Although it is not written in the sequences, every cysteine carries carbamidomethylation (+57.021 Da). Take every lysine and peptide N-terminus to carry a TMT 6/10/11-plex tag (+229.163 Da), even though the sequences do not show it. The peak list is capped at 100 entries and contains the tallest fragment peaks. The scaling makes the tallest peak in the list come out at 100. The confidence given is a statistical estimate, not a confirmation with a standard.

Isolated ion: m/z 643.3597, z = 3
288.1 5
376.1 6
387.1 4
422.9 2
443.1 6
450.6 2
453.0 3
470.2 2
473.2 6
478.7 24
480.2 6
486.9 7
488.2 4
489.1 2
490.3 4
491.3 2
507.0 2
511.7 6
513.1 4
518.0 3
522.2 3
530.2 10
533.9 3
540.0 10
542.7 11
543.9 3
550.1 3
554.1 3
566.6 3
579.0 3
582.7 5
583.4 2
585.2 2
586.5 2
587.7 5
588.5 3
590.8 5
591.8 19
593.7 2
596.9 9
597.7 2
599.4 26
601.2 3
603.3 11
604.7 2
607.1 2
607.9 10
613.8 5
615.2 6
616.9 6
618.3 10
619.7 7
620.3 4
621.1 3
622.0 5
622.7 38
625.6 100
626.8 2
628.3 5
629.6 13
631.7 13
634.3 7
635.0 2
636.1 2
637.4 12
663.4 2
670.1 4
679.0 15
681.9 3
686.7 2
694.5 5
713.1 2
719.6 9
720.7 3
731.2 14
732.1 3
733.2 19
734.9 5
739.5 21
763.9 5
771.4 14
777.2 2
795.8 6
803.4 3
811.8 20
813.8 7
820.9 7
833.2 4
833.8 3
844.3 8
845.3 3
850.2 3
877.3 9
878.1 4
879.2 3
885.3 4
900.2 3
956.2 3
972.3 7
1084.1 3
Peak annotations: 288.1 -> y2 | 387.1 -> y3 | 478.7 -> b7^2 | 488.2 -> y4 | 542.7 -> b8^2 | 599.4 -> b9^2 | 603.3 -> y5 | 637.4 -> precursor-H2O^3 | 731.2 -> y6 | 732.1 -> y6+i | 771.4 -> b12^2 or b5 | 811.8 -> b13-H2O^2 | 844.3 -> y7 | 845.3 -> y7+i | 877.3 -> b14^2 | 885.3 -> b6 | 972.3 -> y8
Peptide candidates:
  GLLEENAQLQDTVLR [strong, 90%]
PTMs: only the fixed ones | Molecular formula: C80[13C]4H143N22[15N]O28 | Monoisotopic mass: 1927.0577 Da | Mass error: -0.2 ppm | Cleavages seen: 9 of 14 | Source protein: Protein FAM184B (Fam184b, Q0KK56) | Precursor neutral mass: 1927.057 Da | Order not shown by the fragments: G1-N6

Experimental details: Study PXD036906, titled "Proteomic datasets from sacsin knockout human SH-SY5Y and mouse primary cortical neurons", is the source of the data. Derived from Mus musculus. Digested with trypsin. MS/MS fragmentation: CID. Expect fragment mass errors of up to 0.5 m/z.